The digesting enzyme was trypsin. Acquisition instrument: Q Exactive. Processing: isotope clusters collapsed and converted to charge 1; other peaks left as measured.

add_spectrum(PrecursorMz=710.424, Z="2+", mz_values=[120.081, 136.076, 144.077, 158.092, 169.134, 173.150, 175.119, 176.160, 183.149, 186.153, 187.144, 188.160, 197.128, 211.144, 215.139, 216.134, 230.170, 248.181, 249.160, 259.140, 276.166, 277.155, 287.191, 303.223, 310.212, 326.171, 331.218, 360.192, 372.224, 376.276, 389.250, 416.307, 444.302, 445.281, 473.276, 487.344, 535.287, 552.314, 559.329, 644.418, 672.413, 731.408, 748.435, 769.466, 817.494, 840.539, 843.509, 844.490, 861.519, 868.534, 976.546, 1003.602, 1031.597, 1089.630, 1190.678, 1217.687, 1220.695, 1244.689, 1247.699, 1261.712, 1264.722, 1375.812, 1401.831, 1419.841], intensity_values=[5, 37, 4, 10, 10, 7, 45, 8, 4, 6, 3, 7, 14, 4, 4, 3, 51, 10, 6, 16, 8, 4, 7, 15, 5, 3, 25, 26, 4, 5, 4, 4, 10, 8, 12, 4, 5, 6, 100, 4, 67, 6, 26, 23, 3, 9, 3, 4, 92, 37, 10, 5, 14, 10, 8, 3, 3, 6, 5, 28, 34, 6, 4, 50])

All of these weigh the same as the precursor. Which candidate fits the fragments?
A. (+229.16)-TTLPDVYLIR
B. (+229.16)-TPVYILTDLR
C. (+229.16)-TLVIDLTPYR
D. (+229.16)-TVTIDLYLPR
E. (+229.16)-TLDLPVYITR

E, sequence (+229.16)-TLDLPVYITR.

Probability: 0.99
Peak identities: b3 (559.329); y7 (861.519); b4 (672.413); tag ion (230.170); p (1419.841); y1 (175.119); b6 (868.534); immonium Y (136.076); y6 (748.435); internal-PVY (360.192); b1 (331.218); b5 (769.466); y2-NH3 (259.140); a1 (303.223); internal-PV (197.128); b7 (1031.597); internal-LPVY (473.276); y1-NH3 (158.092); y8 (976.546); b2 (444.302); internal-PV-CO (169.134); y9 (1089.630); a6 (840.539); y2 (276.166); y4 (552.314); internal-YI-CO (249.160); y6-NH3 (731.408); y4-NH3 (535.287); internal-LPV (310.212); a7 (1003.602); internal-LP (211.144); y3 (389.250); a2 (416.307); a4 (644.418); internal-IT (215.139); y3-NH3 (372.224); internal-LP-CO (183.149); y7-NH3 (844.490); internal-YI (277.155); y7-H2O (843.509); internal-IT-CO (187.144); internal-DLP (326.171)